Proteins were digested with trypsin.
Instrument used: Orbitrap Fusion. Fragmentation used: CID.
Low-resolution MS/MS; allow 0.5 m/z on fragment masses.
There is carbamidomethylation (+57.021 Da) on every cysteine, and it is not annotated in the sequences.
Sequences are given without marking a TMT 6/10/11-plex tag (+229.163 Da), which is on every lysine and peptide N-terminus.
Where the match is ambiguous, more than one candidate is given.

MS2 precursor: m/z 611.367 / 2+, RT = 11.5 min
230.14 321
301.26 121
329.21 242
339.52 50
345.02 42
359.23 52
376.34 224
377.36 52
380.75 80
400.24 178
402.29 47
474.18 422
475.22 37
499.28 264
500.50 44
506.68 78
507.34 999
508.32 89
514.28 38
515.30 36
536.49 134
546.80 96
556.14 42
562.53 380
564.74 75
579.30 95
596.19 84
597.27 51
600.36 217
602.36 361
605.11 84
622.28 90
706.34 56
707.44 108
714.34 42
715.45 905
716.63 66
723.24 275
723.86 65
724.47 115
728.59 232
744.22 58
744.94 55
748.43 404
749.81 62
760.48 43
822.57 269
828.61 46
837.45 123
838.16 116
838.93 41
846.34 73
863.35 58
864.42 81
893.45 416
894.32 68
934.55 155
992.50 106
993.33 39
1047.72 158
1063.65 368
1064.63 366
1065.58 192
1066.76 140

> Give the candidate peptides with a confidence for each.
VAVTDMK
Confidence in the match: near certain

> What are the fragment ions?
y1 +K: 376.34
y2 +M: 507.34
y3 +D: 622.28
y4 +T: 723.24
y5 +V: 822.57
y6 +A: 893.45
b1 +V: 329.21
b2 +A: 400.24
b3 +V: 499.28
b4 +T: 600.36
b5 +D: 715.45
b6 +M: 846.34
y1-NH3: 359.23
y4-NH3: 706.34
a1: 301.26
parent-H2O++: 602.36
y1 iso1: 377.36
y2 iso1: 508.32
b5 iso1: 716.63
y6 iso1: 894.32

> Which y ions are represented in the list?
y1, y2, y3, y4, y5 and y6.